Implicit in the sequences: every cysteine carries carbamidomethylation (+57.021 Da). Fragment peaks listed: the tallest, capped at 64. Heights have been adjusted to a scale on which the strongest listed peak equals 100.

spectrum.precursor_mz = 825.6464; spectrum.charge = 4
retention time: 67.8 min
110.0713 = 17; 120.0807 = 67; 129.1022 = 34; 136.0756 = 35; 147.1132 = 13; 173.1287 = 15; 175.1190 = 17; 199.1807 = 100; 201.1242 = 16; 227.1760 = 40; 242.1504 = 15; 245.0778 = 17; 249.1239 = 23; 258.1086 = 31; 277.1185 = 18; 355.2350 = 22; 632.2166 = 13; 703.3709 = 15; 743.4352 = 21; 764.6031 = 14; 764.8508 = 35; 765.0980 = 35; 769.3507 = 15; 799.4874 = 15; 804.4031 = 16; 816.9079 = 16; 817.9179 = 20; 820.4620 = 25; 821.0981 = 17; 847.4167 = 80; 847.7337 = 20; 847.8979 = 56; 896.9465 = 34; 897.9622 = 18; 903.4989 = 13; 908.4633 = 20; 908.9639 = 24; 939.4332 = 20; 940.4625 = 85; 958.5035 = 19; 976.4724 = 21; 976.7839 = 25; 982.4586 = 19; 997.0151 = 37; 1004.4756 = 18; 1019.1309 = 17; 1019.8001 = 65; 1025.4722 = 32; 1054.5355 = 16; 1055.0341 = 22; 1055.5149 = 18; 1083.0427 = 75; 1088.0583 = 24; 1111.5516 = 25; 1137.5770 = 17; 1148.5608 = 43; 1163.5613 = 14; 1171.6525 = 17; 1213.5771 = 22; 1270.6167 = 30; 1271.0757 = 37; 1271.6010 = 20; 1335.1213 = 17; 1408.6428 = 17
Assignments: a2 199.18, y16^2 940.46, y14^2 847.42, y19^2 1083.04, imm F 120.08, y20^2 1148.56, b2 227.18, y17^2 997.02, y1-18 129.10, y15^2 896.95, QE internal 258.11, EF-28 internal 249.12, b3 355.24, y18^2 isotope 1055.03, y24^3 939.43, y25^3 982.46, b8 1004.48, EF internal 277.12, y23^2 1335.12, ED internal 245.08, y24^2 1408.64, LS internal 201.12, y18^2 1054.54, LQ internal 242.15, LS-28 internal 173.13, y9 1163.56, y1 147.11
Best hit: LLQEFEDEMGDLSVSSDKIEEIKEEMQK - probable
Molecular formula: C140H227N33O54S2; Precursor error: +2.8 ppm; Intensity explained: 51%; Bonds covered: 13 of 27; Order not shown by the fragments: E6-E8, S15-I19, E20-Q27

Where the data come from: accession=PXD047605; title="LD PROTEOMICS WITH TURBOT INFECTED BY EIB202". This one is from Scophthalmus maximus. Conditions of this sample: material: liver lipid droplets; time: 48 hours post-injection; treatment: PBS injection (control). Digestion of the proteins employed trypsin. Note that the data were acquired on Q Exactive HF with HCD fragmentation.